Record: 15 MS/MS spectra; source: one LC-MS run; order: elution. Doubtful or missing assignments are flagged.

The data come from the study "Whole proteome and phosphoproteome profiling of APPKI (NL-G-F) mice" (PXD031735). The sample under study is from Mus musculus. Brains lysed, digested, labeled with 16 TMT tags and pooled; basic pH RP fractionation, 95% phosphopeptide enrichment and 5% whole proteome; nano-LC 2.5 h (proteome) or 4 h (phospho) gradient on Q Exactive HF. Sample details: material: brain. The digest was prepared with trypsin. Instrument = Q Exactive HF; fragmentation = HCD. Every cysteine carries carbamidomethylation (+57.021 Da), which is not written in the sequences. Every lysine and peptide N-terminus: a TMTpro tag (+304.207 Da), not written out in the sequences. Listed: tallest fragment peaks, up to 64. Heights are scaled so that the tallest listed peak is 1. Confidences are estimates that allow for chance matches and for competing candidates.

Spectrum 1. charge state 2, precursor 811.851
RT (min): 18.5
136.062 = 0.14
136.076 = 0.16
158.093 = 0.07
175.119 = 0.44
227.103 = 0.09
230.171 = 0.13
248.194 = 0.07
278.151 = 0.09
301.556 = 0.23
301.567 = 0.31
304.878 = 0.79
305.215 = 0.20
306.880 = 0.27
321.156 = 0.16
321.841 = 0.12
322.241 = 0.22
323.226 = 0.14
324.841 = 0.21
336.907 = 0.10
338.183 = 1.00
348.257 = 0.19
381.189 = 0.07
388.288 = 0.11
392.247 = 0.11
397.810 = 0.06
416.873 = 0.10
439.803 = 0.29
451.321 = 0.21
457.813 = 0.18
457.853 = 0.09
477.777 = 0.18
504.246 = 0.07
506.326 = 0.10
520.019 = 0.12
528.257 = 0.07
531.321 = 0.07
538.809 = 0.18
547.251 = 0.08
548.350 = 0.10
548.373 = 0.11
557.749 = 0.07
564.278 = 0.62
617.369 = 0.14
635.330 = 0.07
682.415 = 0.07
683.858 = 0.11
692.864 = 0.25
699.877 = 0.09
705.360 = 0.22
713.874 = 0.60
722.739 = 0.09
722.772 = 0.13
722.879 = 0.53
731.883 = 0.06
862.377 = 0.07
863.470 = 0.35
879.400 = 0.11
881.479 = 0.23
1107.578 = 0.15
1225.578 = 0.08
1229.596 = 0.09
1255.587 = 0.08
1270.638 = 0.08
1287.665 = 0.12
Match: SRS(ph)YT(ph)PEYR
Assignment confidence: 0.45
Also possible: SRSY(ph)T(ph)PEYR, probability 0.25; SRS(ph)Y(ph)TPEYR, probability 0.20
Peak annotations for the first candidate: 136.08 -> Y immonium, 158.09 -> y1-NH3, 175.12 -> y1, 305.22 -> whole tag, 321.16 -> y2-NH3, 338.18 -> y2, 392.25 -> b1, 531.32 -> b2-NH3, 547.25 -> y4-NH3, 548.35 -> b2, 564.28 -> y4, 617.37 -> b3-H3PO4

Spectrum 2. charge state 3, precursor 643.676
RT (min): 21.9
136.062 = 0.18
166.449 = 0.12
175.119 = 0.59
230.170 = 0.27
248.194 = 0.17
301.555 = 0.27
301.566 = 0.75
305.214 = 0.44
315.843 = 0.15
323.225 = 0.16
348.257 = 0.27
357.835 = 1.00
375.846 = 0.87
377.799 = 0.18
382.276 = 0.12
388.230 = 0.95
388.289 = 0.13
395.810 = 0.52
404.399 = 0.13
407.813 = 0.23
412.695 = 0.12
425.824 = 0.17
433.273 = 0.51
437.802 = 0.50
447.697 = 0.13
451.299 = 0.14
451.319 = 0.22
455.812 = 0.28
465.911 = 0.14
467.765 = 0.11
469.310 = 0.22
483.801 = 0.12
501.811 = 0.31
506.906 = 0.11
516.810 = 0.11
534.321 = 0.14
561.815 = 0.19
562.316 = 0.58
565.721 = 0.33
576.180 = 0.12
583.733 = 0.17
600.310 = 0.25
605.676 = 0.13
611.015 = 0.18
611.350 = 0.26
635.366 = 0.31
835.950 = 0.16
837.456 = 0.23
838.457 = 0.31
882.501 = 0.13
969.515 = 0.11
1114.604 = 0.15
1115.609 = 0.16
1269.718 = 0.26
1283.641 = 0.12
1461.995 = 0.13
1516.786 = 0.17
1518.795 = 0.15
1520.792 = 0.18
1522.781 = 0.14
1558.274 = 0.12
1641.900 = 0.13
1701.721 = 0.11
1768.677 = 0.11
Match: QEPAS(ph)KPDVNR
Assignment confidence: 0.85
Also possible: none of these, probability 0.15
Modified residues: phosphorylation on S5
Monoisotopic mass: 1928.0014 Da
Explained intensity: 28%
Peak annotations: 175.12 -> y1, 305.21 -> whole tag, 388.23 -> y3, 433.27 -> b1, 516.81 -> y6^2, 534.32 -> a2, 562.32 -> b2, 600.31 -> y5, 611.02 -> prec-H3PO4^3, 611.35 -> prec-H3PO4^3 13C, 635.37 -> y9-H3PO4^2, 1269.72 -> y9-H3PO4

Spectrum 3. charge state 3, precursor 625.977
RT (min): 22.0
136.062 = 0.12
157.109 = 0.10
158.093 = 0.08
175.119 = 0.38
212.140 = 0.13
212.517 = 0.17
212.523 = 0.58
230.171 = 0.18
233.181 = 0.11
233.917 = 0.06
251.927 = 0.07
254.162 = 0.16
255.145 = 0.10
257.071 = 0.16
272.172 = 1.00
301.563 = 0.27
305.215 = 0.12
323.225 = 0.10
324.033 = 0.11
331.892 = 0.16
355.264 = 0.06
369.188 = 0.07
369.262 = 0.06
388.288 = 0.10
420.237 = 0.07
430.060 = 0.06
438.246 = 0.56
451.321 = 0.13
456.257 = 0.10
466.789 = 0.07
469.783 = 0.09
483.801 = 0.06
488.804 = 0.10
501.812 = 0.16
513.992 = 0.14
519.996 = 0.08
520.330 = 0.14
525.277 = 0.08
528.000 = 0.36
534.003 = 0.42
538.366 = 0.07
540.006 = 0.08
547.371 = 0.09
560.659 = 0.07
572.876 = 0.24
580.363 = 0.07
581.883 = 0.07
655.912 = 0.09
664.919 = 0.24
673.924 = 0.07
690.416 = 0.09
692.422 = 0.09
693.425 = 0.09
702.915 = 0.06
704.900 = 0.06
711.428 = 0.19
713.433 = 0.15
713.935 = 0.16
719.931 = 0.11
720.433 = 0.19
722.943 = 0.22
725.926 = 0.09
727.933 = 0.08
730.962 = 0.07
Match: not identified

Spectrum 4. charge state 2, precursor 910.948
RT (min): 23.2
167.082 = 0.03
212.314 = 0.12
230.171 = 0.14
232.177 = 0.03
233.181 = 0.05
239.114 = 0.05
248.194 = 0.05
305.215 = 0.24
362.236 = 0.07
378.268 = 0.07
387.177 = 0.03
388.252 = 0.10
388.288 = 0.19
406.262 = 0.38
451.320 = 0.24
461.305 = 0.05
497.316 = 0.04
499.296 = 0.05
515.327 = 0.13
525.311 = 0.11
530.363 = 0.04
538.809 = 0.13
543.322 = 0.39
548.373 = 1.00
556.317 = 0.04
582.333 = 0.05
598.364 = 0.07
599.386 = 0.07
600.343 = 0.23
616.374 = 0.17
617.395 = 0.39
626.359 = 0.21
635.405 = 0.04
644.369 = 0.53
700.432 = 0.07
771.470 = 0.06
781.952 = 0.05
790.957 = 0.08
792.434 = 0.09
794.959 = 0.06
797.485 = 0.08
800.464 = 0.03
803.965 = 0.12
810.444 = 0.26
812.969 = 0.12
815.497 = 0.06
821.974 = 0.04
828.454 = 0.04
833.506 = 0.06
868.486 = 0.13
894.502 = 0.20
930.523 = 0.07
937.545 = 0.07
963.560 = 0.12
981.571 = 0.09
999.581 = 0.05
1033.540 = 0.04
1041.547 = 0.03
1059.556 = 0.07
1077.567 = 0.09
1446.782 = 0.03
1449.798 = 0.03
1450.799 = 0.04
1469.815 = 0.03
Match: THTPS(ph)PTS(ph)PK
Assignment confidence: 0.50
Also possible: THT(ph)PSPTS(ph)PK, probability 0.20; THTPS(ph)PT(ph)SPK, probability 0.10; THT(ph)PS(ph)PTSPK, probability 0.05
Peak annotations for the first candidate: 239.11 -> int. HT, 305.22 -> whole tag, 378.27 -> a1, 406.26 -> b1, 451.32 -> y1, 515.33 -> a2, 525.31 -> b2-H2O, 530.36 -> y2-H2O, 543.32 -> b2, 548.37 -> y2, 616.37 -> a3, 617.40 -> y3-H3PO4, 626.36 -> b3-H2O, 644.37 -> b3, 810.44 -> b5-H3PO4, 815.50 -> y5-H3PO4

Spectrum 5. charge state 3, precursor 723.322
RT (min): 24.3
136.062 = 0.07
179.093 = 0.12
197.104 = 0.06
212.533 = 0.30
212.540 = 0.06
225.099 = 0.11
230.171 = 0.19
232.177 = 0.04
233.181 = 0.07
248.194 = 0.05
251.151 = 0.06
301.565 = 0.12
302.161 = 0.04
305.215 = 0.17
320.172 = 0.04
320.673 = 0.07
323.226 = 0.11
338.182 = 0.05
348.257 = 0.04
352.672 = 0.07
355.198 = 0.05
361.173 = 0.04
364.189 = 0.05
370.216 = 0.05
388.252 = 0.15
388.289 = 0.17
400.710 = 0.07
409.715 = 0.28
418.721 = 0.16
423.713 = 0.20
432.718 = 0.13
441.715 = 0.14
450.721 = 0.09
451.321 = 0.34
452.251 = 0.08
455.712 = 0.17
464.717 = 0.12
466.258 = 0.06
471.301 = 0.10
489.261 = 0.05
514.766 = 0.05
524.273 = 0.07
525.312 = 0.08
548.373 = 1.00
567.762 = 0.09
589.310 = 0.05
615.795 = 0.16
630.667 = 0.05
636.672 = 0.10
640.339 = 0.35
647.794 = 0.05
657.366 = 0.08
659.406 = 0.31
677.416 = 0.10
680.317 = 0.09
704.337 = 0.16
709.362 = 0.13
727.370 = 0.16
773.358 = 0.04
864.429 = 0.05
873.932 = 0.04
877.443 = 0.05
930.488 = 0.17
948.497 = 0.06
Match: CSSTTSSQSEPS(ph)EQLR
Assignment confidence: 0.10
Also possible: CS(ph)STTSSQSEPSEQLR, probability 0.10; CSS(ph)TTSSQSEPSEQLR, probability 0.10; CSSTTS(ph)SQSEPSEQLR, probability 0.05; none of these, probability 0.65
Peak annotations for the first candidate: 305.22 -> whole tag, 524.27 -> a2

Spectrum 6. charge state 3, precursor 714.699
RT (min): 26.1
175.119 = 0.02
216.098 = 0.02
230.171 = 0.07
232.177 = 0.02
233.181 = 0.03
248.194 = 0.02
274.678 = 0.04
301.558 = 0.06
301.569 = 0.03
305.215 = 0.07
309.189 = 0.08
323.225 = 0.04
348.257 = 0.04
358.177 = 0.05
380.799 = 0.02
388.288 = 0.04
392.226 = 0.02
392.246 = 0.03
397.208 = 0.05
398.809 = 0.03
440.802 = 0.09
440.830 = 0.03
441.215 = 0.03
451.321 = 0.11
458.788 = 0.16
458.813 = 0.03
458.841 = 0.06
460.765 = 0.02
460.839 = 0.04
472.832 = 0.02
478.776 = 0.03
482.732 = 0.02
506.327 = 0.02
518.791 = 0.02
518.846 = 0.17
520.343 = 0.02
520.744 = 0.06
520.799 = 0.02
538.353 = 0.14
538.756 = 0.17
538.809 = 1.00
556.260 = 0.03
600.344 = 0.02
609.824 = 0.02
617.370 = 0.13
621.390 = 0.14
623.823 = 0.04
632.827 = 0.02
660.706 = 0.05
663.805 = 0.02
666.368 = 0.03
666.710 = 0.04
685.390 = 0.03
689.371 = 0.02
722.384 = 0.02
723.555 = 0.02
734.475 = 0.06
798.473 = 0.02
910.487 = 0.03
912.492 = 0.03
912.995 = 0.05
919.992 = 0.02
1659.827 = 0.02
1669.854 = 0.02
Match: SRS(ph)PSTESQLM(ox)SK
Assignment confidence: 0.98
Modified residues: phosphorylation on S3 and oxidation on M11
Monoisotopic mass: 2141.0685 Da
Explained intensity: 27%
Peak annotations: 274.68 -> b2^2, 305.22 -> whole tag, 309.19 -> b3-H3PO4^2, 358.18 -> b3^2, 392.25 -> b1, 441.22 -> b5-H2O^2, 451.32 -> y1, 520.34 -> y2-H2O, 538.35 -> y2, 556.26 -> b7-H2O^2, 617.37 -> b3-H3PO4, 621.39 -> y3-CH4SO, 623.82 -> b9-H3PO4^2, 663.81 -> b9-H2O^2, 685.39 -> y3, 734.48 -> y4-CH4SO, 798.47 -> y4

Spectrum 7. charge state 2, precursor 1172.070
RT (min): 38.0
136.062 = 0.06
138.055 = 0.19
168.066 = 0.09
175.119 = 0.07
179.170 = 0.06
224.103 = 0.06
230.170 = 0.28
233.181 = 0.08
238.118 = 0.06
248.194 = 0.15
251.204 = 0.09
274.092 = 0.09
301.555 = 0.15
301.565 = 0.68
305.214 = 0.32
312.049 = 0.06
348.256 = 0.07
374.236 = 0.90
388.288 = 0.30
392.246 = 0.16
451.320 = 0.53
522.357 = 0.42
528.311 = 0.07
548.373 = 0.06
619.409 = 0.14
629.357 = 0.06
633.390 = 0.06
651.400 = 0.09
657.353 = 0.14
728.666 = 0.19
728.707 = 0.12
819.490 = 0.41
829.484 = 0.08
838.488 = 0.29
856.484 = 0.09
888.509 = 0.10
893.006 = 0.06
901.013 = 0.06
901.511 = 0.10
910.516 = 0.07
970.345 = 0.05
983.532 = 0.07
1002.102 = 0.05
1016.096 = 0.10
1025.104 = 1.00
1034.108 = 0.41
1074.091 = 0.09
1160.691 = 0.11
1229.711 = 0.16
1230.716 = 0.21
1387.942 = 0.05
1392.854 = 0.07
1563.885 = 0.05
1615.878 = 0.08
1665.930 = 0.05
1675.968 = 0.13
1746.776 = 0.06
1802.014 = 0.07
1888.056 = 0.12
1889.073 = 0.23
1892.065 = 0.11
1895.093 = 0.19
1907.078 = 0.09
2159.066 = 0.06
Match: not identified

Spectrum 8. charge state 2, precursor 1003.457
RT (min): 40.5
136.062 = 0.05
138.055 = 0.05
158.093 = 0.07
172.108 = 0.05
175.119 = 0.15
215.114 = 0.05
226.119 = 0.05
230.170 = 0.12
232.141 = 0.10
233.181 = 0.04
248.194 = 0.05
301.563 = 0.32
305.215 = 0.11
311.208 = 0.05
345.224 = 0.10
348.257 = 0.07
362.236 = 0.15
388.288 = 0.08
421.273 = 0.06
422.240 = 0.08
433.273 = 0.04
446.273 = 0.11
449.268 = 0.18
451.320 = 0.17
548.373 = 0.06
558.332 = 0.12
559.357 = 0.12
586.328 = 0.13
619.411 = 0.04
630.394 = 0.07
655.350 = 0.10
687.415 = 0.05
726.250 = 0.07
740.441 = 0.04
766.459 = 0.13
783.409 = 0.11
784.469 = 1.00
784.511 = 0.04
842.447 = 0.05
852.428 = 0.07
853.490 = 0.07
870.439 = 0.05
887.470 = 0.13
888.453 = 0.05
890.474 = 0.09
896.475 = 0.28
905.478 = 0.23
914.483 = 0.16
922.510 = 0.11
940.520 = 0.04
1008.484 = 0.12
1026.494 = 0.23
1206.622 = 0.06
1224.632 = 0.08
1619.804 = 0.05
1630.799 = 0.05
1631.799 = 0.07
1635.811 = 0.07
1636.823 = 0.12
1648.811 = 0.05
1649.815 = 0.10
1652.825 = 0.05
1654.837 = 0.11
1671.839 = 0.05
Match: GSHSQS(ph)SS(ph)PGALTLGR
Assignment confidence: 0.40
Also possible: GSHS(ph)QSSS(ph)PGALTLGR, probability 0.40; GSHSQSS(ph)S(ph)PGALTLGR, probability 0.15
Peak annotations for the first candidate: 158.09 -> y1-NH3, 175.12 -> y1, 215.11 -> y2-NH3, 226.12 -> int. PGA, 232.14 -> y2, 305.22 -> whole tag, 345.22 -> y3, 362.24 -> b1, 421.27 -> a2, 446.27 -> y4, 449.27 -> b2, 558.33 -> a3, 559.36 -> y5, 586.33 -> b3, 630.39 -> y6, 655.35 -> b4-H2O, 687.42 -> y7, 766.46 -> y8-H2O, 783.41 -> b5-H2O, 784.47 -> y8, 853.49 -> y9-H3PO4, 870.44 -> b6-H3PO4, 940.52 -> y10-H3PO4

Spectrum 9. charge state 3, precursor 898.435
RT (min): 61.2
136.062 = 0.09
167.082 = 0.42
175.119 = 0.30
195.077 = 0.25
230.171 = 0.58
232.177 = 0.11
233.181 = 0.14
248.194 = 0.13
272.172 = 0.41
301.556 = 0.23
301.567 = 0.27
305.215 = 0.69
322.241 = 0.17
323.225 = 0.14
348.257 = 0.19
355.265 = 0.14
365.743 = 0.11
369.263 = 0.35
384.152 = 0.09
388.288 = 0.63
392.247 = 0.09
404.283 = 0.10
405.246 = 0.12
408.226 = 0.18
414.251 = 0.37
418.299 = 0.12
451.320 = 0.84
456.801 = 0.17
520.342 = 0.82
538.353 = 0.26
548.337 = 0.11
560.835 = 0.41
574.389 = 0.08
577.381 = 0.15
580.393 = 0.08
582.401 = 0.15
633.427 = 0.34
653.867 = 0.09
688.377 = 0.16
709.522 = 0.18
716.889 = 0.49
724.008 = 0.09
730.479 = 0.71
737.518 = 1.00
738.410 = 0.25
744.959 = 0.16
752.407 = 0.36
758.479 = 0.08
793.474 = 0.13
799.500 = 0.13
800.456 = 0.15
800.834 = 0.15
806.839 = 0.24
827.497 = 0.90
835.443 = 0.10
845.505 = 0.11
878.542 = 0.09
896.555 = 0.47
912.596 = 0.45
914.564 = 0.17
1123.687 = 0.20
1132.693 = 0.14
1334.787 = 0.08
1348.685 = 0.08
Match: no reliable match

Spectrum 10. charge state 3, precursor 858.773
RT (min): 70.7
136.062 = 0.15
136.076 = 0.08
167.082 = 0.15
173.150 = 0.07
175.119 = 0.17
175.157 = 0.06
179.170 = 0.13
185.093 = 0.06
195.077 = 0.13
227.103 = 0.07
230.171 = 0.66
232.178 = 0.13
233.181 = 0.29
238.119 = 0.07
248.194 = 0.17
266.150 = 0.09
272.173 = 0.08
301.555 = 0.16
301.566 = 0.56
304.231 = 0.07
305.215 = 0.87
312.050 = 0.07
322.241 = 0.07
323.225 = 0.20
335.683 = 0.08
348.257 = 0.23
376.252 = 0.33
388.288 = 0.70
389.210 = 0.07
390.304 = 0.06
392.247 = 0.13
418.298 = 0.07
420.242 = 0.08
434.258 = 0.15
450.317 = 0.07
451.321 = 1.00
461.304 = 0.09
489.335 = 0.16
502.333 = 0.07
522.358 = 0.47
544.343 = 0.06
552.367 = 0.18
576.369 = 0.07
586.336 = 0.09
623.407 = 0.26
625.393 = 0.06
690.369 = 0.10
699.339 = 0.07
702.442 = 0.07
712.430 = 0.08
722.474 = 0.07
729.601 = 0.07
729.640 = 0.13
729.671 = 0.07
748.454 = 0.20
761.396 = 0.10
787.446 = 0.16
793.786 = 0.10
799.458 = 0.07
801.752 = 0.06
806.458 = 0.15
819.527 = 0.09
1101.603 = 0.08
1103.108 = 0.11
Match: ALSETS(ph)S(ph)SKSFETK
Assignment confidence: 0.10
Also possible: ALSETS(ph)SSKS(ph)FETK, probability 0.05; ALSETS(ph)SS(ph)KSFETK, probability 0.05; ALSETSS(ph)SKS(ph)FETK, probability 0.05; none of these, probability 0.75
Peak annotations for the first candidate: 305.22 -> whole tag, 348.26 -> a1, 376.25 -> b1, 451.32 -> y1, 489.34 -> b2, 552.37 -> y2, 576.37 -> b3, 806.46 -> b5

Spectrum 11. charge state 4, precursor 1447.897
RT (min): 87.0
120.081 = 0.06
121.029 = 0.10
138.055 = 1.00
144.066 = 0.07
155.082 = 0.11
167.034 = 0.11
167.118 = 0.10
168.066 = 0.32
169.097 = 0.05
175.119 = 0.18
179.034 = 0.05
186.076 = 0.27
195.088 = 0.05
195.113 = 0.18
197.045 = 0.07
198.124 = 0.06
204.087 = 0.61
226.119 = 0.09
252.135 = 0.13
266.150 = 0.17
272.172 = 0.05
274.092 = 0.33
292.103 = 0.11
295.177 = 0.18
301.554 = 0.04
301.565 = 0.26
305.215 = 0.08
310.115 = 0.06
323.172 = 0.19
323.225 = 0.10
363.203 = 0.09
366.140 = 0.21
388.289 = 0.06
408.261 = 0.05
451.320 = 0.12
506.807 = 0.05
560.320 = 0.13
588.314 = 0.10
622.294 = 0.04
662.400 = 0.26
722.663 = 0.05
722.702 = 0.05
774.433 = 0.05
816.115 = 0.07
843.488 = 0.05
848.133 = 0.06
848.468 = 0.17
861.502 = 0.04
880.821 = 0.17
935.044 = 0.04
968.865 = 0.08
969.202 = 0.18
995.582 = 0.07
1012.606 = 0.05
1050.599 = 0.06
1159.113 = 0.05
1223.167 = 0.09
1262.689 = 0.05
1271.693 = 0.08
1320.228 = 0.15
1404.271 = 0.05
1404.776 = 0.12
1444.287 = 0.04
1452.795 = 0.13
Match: unknown

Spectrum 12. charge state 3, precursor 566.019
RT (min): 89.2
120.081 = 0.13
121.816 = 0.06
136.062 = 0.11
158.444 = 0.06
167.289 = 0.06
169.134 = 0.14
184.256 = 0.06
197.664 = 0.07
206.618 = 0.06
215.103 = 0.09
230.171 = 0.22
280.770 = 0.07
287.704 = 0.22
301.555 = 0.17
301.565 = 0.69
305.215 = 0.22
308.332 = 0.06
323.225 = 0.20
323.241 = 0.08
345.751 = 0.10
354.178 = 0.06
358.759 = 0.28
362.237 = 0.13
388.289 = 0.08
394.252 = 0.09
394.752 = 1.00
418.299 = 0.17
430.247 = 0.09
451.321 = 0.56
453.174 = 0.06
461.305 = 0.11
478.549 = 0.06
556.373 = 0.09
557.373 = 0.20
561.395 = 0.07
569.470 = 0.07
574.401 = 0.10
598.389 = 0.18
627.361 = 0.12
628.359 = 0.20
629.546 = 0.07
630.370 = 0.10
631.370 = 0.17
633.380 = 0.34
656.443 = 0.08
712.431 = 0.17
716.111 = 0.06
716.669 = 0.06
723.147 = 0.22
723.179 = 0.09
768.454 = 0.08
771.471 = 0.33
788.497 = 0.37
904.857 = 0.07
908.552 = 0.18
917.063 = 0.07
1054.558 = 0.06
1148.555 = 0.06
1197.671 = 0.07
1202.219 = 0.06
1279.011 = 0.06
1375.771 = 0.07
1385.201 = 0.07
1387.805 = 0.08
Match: LRVDPVNFK
Assignment confidence: 0.95
Modified residues: only the fixed ones
Monoisotopic mass: 1695.0329 Da
Explained intensity: 43%
Peak annotations: 120.08 -> F immonium, 215.10 -> int. VD, 287.70 -> b2^2, 305.22 -> whole tag, 394.75 -> b4^2, 418.30 -> b1, 451.32 -> y1, 557.37 -> b2-NH3, 574.40 -> b2, 598.39 -> y2, 631.37 -> y8-NH3^2, 656.44 -> b3-NH3, 712.43 -> y3, 771.47 -> b4-NH3, 788.50 -> b4, 908.55 -> y5

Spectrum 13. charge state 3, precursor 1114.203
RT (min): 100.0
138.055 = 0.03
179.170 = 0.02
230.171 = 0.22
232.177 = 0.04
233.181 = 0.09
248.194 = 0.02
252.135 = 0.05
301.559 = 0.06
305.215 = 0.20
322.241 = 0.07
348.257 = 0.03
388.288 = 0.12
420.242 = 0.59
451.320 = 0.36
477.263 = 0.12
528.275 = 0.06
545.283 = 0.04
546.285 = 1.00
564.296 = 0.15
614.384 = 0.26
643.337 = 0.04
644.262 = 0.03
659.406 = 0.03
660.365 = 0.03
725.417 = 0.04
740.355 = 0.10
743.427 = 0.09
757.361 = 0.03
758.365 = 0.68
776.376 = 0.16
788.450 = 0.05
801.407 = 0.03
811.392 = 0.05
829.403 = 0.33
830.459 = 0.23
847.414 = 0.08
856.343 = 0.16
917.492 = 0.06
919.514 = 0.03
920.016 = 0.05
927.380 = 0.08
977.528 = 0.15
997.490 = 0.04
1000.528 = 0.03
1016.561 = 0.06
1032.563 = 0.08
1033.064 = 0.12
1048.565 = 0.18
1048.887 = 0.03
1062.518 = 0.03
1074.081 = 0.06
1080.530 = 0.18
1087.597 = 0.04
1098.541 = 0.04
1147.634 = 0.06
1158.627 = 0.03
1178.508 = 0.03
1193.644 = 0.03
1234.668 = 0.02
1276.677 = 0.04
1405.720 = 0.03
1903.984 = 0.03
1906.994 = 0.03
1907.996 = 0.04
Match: no reliable match

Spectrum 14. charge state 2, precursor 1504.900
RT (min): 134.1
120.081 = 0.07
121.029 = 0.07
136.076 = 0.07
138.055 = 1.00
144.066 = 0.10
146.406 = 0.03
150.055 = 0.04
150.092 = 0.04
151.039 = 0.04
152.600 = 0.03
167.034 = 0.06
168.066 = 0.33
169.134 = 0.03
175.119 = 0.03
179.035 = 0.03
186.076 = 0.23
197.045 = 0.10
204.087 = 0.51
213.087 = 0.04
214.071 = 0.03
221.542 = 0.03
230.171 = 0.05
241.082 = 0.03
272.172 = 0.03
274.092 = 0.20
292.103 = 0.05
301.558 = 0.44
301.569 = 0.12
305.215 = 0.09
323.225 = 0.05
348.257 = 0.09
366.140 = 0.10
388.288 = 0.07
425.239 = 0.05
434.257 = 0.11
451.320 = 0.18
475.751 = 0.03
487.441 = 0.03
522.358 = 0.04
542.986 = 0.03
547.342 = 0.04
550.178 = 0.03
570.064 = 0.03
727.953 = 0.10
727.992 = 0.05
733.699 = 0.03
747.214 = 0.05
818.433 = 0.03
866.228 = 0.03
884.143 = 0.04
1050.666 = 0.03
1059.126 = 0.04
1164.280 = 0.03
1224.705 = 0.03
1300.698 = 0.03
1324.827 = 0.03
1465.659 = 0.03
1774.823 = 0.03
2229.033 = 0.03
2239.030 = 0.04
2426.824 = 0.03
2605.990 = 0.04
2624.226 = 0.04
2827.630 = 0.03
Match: not identified

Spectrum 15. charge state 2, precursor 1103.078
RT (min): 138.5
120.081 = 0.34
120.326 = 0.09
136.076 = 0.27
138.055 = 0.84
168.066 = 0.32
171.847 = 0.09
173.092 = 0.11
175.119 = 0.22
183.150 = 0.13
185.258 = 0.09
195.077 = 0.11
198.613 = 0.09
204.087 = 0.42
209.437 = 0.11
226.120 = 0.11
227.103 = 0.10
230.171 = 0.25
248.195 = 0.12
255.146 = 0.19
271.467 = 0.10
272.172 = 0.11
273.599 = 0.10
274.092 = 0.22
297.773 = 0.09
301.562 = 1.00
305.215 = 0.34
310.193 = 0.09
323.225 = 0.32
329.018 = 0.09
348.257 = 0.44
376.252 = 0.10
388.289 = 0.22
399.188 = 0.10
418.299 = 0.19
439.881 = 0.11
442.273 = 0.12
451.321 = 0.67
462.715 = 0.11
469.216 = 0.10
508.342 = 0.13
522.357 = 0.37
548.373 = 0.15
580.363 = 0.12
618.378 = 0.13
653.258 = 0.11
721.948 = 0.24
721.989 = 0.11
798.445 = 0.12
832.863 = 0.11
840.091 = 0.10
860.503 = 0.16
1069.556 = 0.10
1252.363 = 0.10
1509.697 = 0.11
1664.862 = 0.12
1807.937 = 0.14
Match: none found